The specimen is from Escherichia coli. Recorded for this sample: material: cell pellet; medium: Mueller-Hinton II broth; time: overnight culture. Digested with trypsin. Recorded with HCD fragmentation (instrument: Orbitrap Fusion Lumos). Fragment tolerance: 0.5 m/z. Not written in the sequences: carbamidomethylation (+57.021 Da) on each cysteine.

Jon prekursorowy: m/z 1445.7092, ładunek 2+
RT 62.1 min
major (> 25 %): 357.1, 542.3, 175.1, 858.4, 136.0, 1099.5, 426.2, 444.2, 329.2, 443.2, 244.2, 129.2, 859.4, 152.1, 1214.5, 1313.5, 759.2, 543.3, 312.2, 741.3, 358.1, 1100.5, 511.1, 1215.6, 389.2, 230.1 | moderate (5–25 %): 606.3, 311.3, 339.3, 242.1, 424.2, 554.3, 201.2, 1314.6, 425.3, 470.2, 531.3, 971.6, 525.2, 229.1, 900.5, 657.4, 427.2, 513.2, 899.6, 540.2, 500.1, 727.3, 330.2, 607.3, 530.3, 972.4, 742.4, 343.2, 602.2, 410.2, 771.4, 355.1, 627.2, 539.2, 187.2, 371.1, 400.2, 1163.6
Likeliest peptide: IDQLSSDVQTLNAKVDQLSNDVNAM(ox)R [probable]
Modifications: oxidation on M25 | Elemental formula: C118H200N36O46S | Calculated monoisotopic mass: 2889.4138 Da | Backbone bonds with an ion: 8 of 25 | Source protein: Major outer membrane lipoprotein Lpp (lpp, P69778)
Marked peaks:
b3 357.1
y1 175.1
b8 858.4
a3 329.2
b8 M+1 859.4
b7 759.2
b7-H2O 741.3
b3 M+1 358.1
y5 606.3
b3-H2O 339.3
a2 201.2
b4 470.2
b2 229.1
b5-NH3 540.2
b6-NH3 627.2
b5-H2O 539.2
y10 1163.6